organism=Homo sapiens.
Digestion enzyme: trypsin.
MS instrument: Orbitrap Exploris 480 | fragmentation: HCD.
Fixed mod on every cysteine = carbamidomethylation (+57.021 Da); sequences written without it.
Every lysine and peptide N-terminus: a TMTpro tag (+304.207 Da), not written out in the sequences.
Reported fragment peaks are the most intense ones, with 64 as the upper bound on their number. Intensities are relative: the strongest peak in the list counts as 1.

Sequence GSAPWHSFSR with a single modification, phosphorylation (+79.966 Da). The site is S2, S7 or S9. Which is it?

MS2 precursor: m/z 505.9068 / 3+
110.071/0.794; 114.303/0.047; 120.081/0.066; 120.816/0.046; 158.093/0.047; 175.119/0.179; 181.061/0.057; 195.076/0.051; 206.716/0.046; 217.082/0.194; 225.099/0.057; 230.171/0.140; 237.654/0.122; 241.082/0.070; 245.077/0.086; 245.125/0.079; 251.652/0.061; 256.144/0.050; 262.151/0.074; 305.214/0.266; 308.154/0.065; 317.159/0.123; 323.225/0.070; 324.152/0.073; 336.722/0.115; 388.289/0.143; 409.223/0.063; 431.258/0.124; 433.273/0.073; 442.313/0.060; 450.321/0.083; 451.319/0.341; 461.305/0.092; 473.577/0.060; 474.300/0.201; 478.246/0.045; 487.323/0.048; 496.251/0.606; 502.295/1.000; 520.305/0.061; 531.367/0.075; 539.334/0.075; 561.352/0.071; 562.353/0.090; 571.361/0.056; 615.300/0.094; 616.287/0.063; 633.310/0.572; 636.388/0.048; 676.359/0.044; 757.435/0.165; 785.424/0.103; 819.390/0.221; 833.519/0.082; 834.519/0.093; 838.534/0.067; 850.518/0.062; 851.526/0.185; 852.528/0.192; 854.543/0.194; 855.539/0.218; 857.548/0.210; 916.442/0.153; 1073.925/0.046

The modified residue is S2: GS(+79.97)APWHSFSR. What is seen for y4 at 496.251, y5 at 633.310 and y6 at 819.390 fits S2 and does not fit S7. Ion(s) y4 at 496.251, y5 at 633.310 and y6 at 819.390: match for S2, no match for S9.

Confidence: very strong, 99%
Ions assigned: 502.295 = b3-H3PO4, 110.071 = Imm-H, 496.251 = y4, 633.310 = y5, 305.214 = intact tag, 819.390 = y6, 175.119 = y1, 916.442 = y7, 431.258 = b2-H3PO4, 317.159 = y5++, 785.424 = b5-H3PO4, 615.300 = y5-H2O, 245.125 = y2-NH3, 262.151 = y2, 120.081 = Imm-F, 308.154 = y5-H2O++, 616.287 = y5-NH3, 409.223 = y3, 225.099 = int. HS, 158.093 = y1-NH3, 478.246 = y4-H2O